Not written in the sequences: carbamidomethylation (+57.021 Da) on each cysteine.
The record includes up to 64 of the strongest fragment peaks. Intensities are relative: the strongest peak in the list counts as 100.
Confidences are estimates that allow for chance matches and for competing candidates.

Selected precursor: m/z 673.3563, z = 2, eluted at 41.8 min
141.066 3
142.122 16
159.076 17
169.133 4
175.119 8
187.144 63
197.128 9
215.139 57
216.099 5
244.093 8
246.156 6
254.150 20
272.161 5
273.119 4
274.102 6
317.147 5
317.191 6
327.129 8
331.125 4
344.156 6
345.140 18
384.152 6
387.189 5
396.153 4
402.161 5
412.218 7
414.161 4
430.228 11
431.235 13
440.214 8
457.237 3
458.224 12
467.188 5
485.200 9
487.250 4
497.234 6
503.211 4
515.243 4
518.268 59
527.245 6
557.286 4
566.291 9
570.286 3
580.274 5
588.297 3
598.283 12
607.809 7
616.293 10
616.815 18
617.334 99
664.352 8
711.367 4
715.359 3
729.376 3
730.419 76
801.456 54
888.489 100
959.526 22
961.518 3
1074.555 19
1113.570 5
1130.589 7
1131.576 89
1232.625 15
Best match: ITGN[+0.9840]ASAIVSNAAR
Probability correct: 0.99
Mods: deamidation on N4 | Formula: C55H96N18O21 | Monoisotopic mass: 1344.6997 Da | Bond coverage: 13 of 13 | Protein: C-phycocyanin beta subunit (cpcB, Q54714) | Organism: Synechocystis sp.
Ions assigned:
* 888.489 = y9+
* 617.334 = y6+
* 1131.576 = y12+
* 730.419 = y7+
* 187.144 = a2+
* 518.268 = y5+
* 215.139 = b2+
* 801.456 = y8+
* 959.526 = y10+
* 254.150 = b3-H2O+
* 1074.555 = y11+
* 345.140 = internal TGN[+0.9840]A
* 616.815 = y13++
* 159.076 = internal TG
* 1232.625 = y13+
* 431.235 = y4+
* 598.283 = b7-H2O+
* 458.224 = b5+
* 430.228 = a5+
* 616.293 = b7+
* 566.291 = y12++
* 197.128 = b2-H2O+
* 175.119 = y1+
* 440.214 = b5-H2O+
* 244.093 = internal GN[+0.9840]A
* 664.352 = precursor-H2O++
* 607.809 = y13-H2O++
* 246.156 = y2+
* 344.156 = internal SNAA
* 274.102 = internal TGN[+0.9840]
* 527.245 = b6-H2O+
* 317.191 = y3+
* 387.189 = b4+
* 272.161 = b3+
* 1113.570 = y12-H2O+
* 711.367 = b8-H2O+
* 557.286 = y12-H2O++
* 273.119 = internal SNA
* 331.125 = internal GN[+0.9840]AS
* 729.376 = b8+
* 588.297 = a7+
* 141.066 = internal TG-H2O

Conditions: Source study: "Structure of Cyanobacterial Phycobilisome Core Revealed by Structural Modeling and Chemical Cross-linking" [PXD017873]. The sample was prepared from Synechocystis sp. PCC 6803 substr. GT-S. Conditions of this sample: treatment: BS3 chemical cross-linking. The proteins underwent trypsin digestion. What were the spectra measured on? Q Exactive HF.